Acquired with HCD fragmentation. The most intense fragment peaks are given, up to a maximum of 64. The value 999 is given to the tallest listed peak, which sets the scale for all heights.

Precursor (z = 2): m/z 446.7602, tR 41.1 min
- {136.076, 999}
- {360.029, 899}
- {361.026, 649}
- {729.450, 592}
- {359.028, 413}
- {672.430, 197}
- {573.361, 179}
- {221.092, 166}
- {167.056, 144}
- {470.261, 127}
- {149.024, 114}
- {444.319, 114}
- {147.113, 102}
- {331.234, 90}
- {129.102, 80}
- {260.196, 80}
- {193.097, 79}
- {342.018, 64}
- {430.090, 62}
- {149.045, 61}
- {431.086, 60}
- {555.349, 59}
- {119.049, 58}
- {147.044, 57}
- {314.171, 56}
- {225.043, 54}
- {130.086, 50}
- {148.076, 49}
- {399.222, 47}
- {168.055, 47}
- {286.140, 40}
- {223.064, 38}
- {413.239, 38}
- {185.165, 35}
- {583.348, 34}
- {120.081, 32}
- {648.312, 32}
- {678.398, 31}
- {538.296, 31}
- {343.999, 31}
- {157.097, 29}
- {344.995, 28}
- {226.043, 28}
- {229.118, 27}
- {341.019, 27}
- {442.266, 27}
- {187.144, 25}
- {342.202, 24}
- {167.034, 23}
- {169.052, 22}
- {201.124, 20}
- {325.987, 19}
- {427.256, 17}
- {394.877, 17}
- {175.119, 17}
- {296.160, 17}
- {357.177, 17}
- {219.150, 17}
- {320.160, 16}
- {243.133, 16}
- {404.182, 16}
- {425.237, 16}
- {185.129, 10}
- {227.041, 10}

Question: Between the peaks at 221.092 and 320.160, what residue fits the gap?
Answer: A gap of 99.068 fits valine (V), residue mass 99.068.

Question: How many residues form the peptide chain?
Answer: 8 amino acid residues.

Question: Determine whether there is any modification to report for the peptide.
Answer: None.

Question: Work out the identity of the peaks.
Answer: 147.113 = y1 +K, 260.196 = y2 +I, 331.234 = y3 +A, 444.319 = y4 +L, 573.361 = y5 +E, 672.430 = y6 +V, 729.450 = y7 +G, 221.092 = b2 +YG, 320.160 = b3 +V, 129.102 = y1-H2O, 130.086 = y1-NH3, 555.349 = y5-H2O, 193.097 = a2, 157.097 = internal GV, 185.129 = internal LA, 201.124 = internal VE-CO, 229.118 = internal VE, 243.133 = internal EL, 286.140 = internal GVE, 296.160 = internal ELA-H2O, 314.171 = internal ELA, 342.202 = internal VEL, 399.222 = internal GVEL, 413.239 = internal VELA, 427.256 = internal ELAI, 136.076 = imm Y

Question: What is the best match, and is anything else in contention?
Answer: YGVELAIK (prob. 0.99)

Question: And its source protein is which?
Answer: UDP-glucose:glycoprotein glucosyltransferase 1 (UGGT1, Q9NYU2), residues 244 to 251; number of other genes with the same peptide: 1.

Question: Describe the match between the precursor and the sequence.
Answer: The theoretical m/z is 446.7606, which gives an error of -0.8 ppm.

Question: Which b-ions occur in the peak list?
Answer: b2 and b3.

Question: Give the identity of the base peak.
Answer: Ion imm Y is the peak at m/z 136.076: the immonium ion of tyrosine.